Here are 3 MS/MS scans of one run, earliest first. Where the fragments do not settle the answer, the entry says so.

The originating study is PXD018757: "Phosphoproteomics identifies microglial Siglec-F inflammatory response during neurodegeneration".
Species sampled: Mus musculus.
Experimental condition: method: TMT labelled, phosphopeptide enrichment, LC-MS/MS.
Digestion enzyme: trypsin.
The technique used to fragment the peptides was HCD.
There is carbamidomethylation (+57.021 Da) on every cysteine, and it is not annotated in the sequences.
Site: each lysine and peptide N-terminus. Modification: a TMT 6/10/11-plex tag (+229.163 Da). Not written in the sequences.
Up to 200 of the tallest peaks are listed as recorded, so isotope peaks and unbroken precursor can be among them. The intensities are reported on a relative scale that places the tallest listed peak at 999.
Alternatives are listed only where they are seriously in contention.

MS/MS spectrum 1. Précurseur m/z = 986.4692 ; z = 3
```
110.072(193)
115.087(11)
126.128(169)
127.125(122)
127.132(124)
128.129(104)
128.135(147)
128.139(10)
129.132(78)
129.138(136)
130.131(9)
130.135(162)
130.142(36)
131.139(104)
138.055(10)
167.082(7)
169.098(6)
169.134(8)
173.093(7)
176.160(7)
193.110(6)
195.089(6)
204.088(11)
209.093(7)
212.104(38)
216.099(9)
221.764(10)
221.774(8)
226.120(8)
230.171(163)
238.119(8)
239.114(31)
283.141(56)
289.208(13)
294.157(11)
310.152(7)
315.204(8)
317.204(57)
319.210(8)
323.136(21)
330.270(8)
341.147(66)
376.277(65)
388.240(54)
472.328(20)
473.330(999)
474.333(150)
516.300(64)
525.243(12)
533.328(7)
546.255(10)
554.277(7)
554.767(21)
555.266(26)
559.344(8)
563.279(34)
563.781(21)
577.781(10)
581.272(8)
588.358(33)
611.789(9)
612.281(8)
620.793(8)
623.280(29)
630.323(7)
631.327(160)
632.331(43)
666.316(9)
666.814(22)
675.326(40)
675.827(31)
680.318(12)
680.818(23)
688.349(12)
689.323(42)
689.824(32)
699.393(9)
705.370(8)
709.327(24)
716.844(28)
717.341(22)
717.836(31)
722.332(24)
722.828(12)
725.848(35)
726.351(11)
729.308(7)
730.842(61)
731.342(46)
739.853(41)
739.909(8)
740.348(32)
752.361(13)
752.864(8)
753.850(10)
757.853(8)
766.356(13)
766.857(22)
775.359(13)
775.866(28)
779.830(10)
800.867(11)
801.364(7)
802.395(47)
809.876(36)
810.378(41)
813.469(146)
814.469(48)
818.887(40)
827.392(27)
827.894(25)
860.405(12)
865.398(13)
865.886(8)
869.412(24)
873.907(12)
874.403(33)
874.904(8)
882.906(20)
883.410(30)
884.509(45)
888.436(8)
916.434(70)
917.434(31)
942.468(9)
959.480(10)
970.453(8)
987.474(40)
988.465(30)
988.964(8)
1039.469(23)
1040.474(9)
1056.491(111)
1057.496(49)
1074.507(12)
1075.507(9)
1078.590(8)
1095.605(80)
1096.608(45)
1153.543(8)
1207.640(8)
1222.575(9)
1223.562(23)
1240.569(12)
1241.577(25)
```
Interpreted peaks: {"110.072": "imm(H)", "126.128": "tag reporter", "127.125": "tag reporter", "127.132": "tag reporter", "128.129": "tag reporter", "128.135": "tag reporter", "128.139": "tag reporter", "129.132": "tag reporter", "129.138": "tag reporter", "130.131": "tag reporter", "130.135": "tag reporter", "130.142": "tag reporter", "131.139": "tag reporter", "169.098": "AP internal", "173.093": "TA internal", "212.104": "PN internal", "216.099": "SQ internal", "226.120": "QP internal", "230.171": "cleaved tag", "239.114": "HT internal", "283.141": "PNA internal", "289.208": "a1", "310.152": "HTA internal", "317.204": "b1", "341.147": "PQD internal", "376.277": "y1", "388.240": "b2", "473.330": "y2", "474.333": "y2 M+1", "516.300": "b3", "588.358": "y3", "623.280": "PNAPQD internal", "631.327": "b4", "632.331": "b4 M+1", "688.349": "b5", "689.323": "b12-H3PO4(2+)", "689.824": "b12-H3PO4(2+) M+1", "699.393": "y4-NH3", "729.308": "b12-H2O(2+)", "739.853": "b13-H3PO4(2+)", "740.348": "b13-H3PO4(2+) M+1", "775.359": "b14-H3PO4(2+)", "779.830": "b13-H2O(2+)", "802.395": "b6", "813.469": "y5", "814.469": "y5 M+1", "818.887": "b15-H3PO4(2+)", "882.906": "b16-H3PO4(2+)", "883.410": "b16-H3PO4(2+) M+1", "884.509": "y6", "888.436": "a7", "916.434": "b7", "917.434": "b7 M+1", "970.453": "b8-NH3", "988.465": "b18-H3PO4(2+)", "988.964": "b18-H3PO4(2+) M+1", "1056.491": "b9-H2O", "1057.496": "b9-H2O M+1", "1074.507": "b9", "1075.507": "b9 M+1", "1095.605": "y8", "1096.608": "y8 M+1", "1153.543": "b10-H2O"}
Potential peptides:
* SAQDGNNASPS[Phospho]HTASQPNAPQDPK (65%)
* SAQDGNNAS[Phospho]PSHTASQPNAPQDPK (30%)
These differ only in where the modification sits.

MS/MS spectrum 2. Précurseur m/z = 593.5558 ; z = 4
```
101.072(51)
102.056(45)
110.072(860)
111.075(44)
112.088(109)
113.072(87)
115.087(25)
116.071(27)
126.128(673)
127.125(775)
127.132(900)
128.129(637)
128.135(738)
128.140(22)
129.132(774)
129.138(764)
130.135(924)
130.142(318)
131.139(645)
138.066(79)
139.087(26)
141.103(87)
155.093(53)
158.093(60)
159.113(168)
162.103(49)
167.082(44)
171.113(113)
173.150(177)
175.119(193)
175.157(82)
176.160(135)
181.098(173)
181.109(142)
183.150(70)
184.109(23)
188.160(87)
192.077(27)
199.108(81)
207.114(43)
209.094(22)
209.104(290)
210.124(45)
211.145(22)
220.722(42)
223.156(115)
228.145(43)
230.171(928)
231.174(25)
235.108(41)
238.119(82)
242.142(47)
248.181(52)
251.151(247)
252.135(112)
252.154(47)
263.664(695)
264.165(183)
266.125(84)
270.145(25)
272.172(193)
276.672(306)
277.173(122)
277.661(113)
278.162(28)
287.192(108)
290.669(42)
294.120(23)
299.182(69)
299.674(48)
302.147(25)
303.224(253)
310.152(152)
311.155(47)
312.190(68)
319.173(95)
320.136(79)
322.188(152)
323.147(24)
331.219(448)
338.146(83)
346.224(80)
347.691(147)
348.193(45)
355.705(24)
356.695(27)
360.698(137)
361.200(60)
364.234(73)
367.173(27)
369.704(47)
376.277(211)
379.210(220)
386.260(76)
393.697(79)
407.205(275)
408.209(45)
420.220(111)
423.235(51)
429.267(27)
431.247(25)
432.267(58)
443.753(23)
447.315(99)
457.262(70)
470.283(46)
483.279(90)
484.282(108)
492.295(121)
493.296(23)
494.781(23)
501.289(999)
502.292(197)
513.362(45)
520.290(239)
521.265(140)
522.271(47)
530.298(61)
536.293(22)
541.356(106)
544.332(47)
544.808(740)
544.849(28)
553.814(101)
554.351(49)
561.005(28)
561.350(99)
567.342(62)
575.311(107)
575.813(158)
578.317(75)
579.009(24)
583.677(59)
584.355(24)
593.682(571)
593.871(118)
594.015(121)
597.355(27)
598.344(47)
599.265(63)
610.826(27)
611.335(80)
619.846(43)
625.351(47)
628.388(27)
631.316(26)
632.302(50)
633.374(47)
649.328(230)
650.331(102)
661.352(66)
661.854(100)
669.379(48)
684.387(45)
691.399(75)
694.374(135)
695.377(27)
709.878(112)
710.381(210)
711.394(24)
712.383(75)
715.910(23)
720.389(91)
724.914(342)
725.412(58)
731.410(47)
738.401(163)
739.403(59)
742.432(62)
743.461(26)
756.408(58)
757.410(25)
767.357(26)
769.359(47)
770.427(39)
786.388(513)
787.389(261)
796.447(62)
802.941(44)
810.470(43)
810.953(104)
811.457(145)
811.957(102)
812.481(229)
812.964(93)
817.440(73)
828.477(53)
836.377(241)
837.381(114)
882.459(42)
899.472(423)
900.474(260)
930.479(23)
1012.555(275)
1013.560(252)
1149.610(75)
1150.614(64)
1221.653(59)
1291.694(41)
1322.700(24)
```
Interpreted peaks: {"101.072": "imm(Q)", "110.072": "imm(H)", "111.075": "imm(H) M+1", "112.088": "imm(R-NH3)", "126.128": "tag reporter", "127.125": "tag reporter", "127.132": "tag reporter", "128.129": "tag reporter", "128.135": "tag reporter", "128.140": "tag reporter", "129.132": "tag reporter", "129.138": "tag reporter", "130.135": "tag reporter", "130.142": "tag reporter", "131.139": "tag reporter", "158.093": "y1-NH3", "175.119": "y1", "230.171": "cleaved tag", "231.174": "cleaved tag M+1", "252.135": "y5-H2O(2+)", "270.145": "PTA internal", "302.147": "y3-NH3", "303.224": "a1", "310.152": "TAH internal", "311.155": "TAH internal M+1", "319.173": "y3", "322.188": "AHL internal", "331.219": "b1", "364.234": "HLI internal", "367.173": "HQT internal", "379.210": "IHQ internal", "393.697": "y7(2+)", "407.205": "PTAH internal", "408.209": "PTAH internal M+1", "420.220": "y4", "423.235": "TAHL internal", "432.267": "b2", "492.295": "LIHQ internal", "493.296": "LIHQ internal M+1", "501.289": "b3-H3PO4", "502.292": "b3-H3PO4 M+1", "520.290": "PTAHL internal", "521.265": "y5", "522.271": "y5 M+1", "575.311": "y10(2+)", "598.344": "b4-H3PO4", "599.265": "b3", "610.826": "y11(2+)", "631.316": "y6-H2O", "632.302": "y6-NH3", "633.374": "PTAHLI internal", "649.328": "y6", "650.331": "y6 M+1", "661.352": "y12(2+)", "661.854": "y12(2+) M+1", "669.379": "b5-H3PO4", "709.878": "y13(2+)", "756.408": "b6-H3PO4", "757.410": "b6-H3PO4 M+1", "767.357": "b5", "769.359": "y7-NH3", "786.388": "y7", "787.389": "y7 M+1", "836.377": "b6-H2O", "837.381": "b6-H2O M+1", "899.472": "y8", "900.474": "y8 M+1", "1012.555": "y9", "1013.560": "y9 M+1", "1149.610": "y10", "1150.614": "y10 M+1"}
Potential peptides:
* TTS[Phospho]PASVPTAHLIHQTTGSR (98%)
Formula: C95[13C]4H165N29[15N]O35P; Monoisotopic mass: 2370.1896 Da; Intensity explained: 59%; Bonds covered: 16 of 19

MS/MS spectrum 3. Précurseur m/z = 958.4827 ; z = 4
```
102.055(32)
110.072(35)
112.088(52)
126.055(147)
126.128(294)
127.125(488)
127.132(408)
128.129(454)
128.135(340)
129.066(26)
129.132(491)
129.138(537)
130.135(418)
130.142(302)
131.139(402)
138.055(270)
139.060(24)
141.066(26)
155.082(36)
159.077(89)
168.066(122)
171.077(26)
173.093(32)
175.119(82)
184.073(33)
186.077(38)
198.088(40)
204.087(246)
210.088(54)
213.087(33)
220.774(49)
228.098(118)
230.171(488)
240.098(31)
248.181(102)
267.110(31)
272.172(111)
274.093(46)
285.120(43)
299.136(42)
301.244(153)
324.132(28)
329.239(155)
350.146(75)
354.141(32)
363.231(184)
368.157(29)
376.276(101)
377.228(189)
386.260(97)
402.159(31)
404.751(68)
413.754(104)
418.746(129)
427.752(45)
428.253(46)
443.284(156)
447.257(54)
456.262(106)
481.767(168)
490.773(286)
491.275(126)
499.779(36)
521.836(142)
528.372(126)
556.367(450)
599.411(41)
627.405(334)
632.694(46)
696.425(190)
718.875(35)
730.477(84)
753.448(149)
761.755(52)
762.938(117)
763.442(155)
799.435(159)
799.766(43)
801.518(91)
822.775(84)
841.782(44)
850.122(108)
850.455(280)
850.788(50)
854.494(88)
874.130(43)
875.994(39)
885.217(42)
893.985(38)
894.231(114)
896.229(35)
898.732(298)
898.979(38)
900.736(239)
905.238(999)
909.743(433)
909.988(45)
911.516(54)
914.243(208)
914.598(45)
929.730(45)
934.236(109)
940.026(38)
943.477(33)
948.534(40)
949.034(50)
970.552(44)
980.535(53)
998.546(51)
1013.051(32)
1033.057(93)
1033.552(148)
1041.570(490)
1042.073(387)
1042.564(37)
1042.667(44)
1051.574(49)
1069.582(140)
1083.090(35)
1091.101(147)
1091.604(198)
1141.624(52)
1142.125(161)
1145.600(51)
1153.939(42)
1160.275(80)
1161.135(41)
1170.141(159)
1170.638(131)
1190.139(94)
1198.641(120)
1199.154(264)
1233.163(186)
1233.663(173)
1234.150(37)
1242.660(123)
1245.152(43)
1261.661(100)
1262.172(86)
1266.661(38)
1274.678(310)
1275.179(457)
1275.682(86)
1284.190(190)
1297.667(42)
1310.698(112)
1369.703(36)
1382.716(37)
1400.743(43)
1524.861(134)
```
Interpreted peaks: {"102.055": "imm(E)", "112.088": "imm(R-NH3)", "126.128": "tag reporter", "127.125": "tag reporter", "127.132": "tag reporter", "128.129": "tag reporter", "128.135": "tag reporter", "129.132": "tag reporter", "129.138": "tag reporter", "130.135": "tag reporter", "130.142": "tag reporter", "131.139": "tag reporter", "175.119": "y1", "230.171": "cleaved tag", "272.172": "y2", "301.244": "a1", "329.239": "b1", "386.260": "b2", "443.284": "b3", "521.836": "y7(2+)", "528.372": "a4", "556.367": "b4", "599.411": "a5", "627.405": "b5", "632.694": "y15(3+)", "696.425": "b6-H3PO4", "730.477": "y4", "753.448": "b7-H3PO4", "762.938": "y12(2+)", "763.442": "y12(2+) M+1", "799.435": "y21(3+)", "799.766": "y21(3+) M+1", "801.518": "y5", "854.494": "b8-H3PO4", "875.994": "y14-NH3(2+)", "911.516": "b9-H3PO4", "914.598": "y6", "940.026": "y15-NH3(2+)", "948.534": "y15(2+)", "949.034": "y15(2+) M+1", "998.546": "b10-H3PO4", "1013.051": "y16(2+)", "1033.057": "y17-NH3(2+)", "1033.552": "y17-NH3(2+) M+1", "1041.570": "y17(2+)", "1042.073": "y17(2+) M+1", "1042.667": "y7", "1069.582": "b11-H3PO4", "1091.101": "y18(2+)", "1091.604": "y18(2+) M+1", "1141.624": "y19(2+)", "1161.135": "y20-H2O(2+)", "1170.141": "y20(2+)", "1170.638": "y20(2+) M+1", "1190.139": "y21-NH3(2+)", "1198.641": "y21(2+)", "1199.154": "y21(2+) M+1", "1233.163": "y22-H3PO4(2+)", "1233.663": "y22-H3PO4(2+) M+1", "1524.861": "y12"}
Potential peptides:
* VGGLAS[Phospho]GTGSATS[Phospho]GGTVGEQSRPGAQEQLATKPR (75%)
* VGGLAS[Phospho]GTGSAT[Phospho]SGGTVGEQSRPGAQEQLATKPR (10%)
* VGGLAS[Phospho]GTGSATSGGT[Phospho]VGEQSRPGAQEQLATKPR (5%)
These differ only in where the modification sits.